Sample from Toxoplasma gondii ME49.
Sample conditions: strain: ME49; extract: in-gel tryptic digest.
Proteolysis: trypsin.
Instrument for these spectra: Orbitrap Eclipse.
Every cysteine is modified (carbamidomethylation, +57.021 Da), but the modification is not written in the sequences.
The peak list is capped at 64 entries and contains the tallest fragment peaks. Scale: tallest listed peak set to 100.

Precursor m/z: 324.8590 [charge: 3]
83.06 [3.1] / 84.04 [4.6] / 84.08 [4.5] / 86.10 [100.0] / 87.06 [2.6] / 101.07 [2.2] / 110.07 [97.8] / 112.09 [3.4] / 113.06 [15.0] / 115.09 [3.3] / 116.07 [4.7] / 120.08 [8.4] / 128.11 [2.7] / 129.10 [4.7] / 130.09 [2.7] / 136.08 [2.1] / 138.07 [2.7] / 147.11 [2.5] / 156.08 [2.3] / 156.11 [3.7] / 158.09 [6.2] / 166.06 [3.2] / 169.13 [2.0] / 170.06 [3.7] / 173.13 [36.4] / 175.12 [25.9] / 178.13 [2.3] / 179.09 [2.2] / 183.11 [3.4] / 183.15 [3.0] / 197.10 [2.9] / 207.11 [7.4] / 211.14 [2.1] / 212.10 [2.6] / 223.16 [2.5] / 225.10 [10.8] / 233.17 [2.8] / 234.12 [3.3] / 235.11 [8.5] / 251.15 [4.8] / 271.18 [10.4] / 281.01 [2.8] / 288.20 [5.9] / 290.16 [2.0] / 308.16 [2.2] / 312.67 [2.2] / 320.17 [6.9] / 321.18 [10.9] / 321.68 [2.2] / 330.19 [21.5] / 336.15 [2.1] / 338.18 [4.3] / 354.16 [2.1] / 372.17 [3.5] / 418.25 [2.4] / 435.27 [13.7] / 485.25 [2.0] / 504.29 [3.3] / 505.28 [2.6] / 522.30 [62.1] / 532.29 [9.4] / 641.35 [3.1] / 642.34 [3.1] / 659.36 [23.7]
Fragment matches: y1 (175.12) | y2 (288.20) | y3 (435.27) | y4 (522.30) | y5 (659.36) | y5²⁺ (330.19) | y1-NH3 (158.09) | y2-NH3 (271.18) | y3-NH3 (418.25) | y4-H2O (504.29) | y4-NH3 (505.28) | y5-H2O (641.35) | y5-NH3 (642.34) | y5-H2O²⁺ (321.18) | b2-H2O (183.11) | a2 (173.13) | HS-CO internal (197.10) | SF-CO internal (207.11) | LH-CO internal (223.16) | HS internal (225.10) | SF internal (235.11) | LH internal (251.15) | SLH-H2O internal (320.17) | SLH internal (338.18) | HSF-H2O internal (354.16) | HSF internal (372.17) | LHSF internal (485.25) | imm. L/I (86.10) | imm. H (110.07) | imm. R-NH3 (112.09) | imm. F (120.08)
Rank 1: ISLHSFLR (secure)
Modified residues: none
Precursor mass error: -0.1 ppm
Cleavages seen: 5 of 7
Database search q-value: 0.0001
Species: Toxoplasma gondii